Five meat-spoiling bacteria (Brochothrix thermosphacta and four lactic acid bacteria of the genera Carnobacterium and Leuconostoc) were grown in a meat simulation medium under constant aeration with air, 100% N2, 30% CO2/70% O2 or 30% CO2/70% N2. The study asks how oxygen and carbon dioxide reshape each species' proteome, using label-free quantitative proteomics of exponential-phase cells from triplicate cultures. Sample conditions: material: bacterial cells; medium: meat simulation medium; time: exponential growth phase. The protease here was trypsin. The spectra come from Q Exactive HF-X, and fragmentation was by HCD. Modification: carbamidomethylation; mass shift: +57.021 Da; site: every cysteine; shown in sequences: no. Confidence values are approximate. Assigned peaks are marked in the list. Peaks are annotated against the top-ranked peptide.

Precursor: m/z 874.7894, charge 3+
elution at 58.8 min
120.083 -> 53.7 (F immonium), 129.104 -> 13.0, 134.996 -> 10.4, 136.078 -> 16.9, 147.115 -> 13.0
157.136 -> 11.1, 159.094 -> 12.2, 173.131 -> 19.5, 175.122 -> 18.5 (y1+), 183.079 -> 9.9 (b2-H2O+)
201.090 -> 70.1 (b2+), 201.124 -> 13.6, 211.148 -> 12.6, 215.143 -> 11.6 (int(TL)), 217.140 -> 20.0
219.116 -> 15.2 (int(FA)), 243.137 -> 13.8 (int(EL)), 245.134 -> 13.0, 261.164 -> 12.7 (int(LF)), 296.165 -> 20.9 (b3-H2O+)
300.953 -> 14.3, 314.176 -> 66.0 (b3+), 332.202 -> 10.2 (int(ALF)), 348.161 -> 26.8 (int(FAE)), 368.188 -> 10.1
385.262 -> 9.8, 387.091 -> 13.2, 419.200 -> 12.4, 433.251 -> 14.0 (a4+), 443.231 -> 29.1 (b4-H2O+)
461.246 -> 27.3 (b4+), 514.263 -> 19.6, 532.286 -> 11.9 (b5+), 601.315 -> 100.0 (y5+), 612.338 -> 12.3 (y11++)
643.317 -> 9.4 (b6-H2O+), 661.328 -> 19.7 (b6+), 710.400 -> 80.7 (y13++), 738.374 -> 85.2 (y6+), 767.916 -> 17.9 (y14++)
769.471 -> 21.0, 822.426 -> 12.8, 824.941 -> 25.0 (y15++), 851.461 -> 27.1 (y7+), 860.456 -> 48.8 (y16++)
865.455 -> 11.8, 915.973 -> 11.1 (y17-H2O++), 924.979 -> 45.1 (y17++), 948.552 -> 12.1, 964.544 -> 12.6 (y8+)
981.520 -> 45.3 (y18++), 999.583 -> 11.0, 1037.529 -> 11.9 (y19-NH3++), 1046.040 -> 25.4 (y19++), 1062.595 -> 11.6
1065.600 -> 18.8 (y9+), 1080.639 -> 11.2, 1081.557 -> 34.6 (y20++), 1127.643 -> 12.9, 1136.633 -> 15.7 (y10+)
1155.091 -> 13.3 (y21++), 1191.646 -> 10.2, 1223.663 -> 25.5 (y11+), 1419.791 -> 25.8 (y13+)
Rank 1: EALFAELEANDPVSATLIHPNNTR
Match confidence: near certain
Modified residues: none
Chemical formula: C114H180N32O39
Calculated monoisotopic mass: 2621.3085 Da
Mass error: +14.4 ppm
Bond coverage: 18 of 23
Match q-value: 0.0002
From protein: tRNA dimethylallyltransferase (miaA, A0A2X0QGZ7)
Position in protein: 137-160
Protein's organism: Brochothrix thermosphacta
Measured neutral mass: 2621.346 Da